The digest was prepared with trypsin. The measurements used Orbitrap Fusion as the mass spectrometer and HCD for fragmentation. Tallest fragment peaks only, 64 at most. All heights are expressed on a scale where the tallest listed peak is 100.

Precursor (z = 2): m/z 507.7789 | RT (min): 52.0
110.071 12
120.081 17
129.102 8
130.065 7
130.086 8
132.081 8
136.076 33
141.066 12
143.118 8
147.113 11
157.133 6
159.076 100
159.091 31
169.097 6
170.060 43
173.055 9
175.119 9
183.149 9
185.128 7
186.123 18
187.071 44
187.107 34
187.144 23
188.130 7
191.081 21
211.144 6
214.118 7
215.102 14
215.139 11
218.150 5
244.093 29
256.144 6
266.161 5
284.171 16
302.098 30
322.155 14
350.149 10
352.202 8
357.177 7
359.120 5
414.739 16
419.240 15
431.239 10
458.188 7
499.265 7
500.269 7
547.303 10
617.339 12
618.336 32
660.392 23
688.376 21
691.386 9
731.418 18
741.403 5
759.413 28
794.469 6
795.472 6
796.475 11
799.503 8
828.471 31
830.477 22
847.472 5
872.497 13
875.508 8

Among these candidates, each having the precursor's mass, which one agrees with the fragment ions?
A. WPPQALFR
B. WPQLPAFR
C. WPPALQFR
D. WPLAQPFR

The answer is WPLAQPFR, option D.

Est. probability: 99%
Fragment assignments: {"120.081": "Imm-F", "159.091": "Imm-W", "175.119": "y1", "256.144": "a2", "414.739": "y7++", "419.240": "y3", "499.265": "parent-NH3++", "547.303": "y4", "618.336": "y5", "731.418": "y6", "828.471": "y7"}